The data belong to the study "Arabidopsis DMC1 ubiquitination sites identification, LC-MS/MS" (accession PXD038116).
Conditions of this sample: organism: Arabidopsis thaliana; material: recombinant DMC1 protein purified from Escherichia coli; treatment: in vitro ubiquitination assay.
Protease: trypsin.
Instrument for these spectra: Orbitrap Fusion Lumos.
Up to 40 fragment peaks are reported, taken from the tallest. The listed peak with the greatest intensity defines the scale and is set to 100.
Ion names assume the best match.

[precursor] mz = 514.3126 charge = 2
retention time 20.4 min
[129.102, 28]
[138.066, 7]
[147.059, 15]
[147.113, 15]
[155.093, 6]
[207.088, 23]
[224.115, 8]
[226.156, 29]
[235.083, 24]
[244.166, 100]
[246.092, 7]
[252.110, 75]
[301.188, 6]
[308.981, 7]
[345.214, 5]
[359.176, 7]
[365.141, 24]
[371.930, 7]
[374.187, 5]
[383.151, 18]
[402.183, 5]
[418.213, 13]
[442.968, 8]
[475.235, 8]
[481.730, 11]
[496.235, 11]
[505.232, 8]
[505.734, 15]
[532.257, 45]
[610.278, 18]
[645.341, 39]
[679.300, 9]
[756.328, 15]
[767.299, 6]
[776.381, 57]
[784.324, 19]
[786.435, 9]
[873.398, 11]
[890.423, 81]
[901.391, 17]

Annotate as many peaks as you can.
147.11 (y1), 244.17 (y2), 345.21 (y3), 786.44 (y7), 129.10 (y1-H2O), 226.16 (y2-H2O)

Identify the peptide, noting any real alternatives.
KIEQAITPK
Confidence: high
Probable co-eluting peptide: HNMLGGC[Propionamide]PK [z=2] - 252.11 (b2), 383.15 (b3), 418.21 (y3), 475.24 (y4), 496.24 (b4), 532.26 (y5), 610.28 (b6), 645.34 (y6), 776.38 (y7), 784.32 (b7), 890.42 (y8)